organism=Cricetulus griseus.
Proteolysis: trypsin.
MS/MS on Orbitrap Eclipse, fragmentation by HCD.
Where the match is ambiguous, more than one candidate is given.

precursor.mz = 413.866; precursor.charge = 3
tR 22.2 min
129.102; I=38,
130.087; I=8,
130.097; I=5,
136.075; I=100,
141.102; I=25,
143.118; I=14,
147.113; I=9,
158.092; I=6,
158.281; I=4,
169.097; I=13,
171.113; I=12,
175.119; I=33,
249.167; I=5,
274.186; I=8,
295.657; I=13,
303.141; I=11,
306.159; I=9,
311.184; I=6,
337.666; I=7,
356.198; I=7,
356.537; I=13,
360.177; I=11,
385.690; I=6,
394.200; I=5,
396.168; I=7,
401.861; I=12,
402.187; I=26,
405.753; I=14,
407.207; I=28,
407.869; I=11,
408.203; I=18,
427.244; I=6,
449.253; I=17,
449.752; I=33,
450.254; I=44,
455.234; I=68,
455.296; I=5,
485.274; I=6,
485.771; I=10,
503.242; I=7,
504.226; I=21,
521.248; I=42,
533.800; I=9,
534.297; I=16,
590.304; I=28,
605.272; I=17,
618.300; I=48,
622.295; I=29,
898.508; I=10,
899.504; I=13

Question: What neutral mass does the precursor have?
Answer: A neutral mass of 1238.576 Da follows from (m/z − 1.00728) × 3.

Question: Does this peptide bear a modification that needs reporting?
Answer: None to report.

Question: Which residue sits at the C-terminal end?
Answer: Arginine, written R.

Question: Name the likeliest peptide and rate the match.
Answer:
- RPGSGYTNTMR, 0.99

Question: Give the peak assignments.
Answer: y1 = 175.119 | y2 = 306.159 | y3 = 407.207 | y4 = 521.248 | y5 = 622.295 | b3 = 311.184 | b5 = 455.234 | b6 = 618.300 | b7++ = 360.177 | y1-NH3 = 158.092 | y4-H2O = 503.242 | y4-NH3 = 504.226 | y5-NH3 = 605.272 | y5-NH3++ = 303.141 | a5 = 427.244 | a6 = 590.304 | imm. Y = 136.075

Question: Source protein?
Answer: Pyruvate kinase (H671_4g13041, A0A098KXC0), residues 730 to 740 (other genes whose proteins hold it: 2).

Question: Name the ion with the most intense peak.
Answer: m/z: 136.075 | Ion: imm. Y | Description: the immonium ion of tyrosine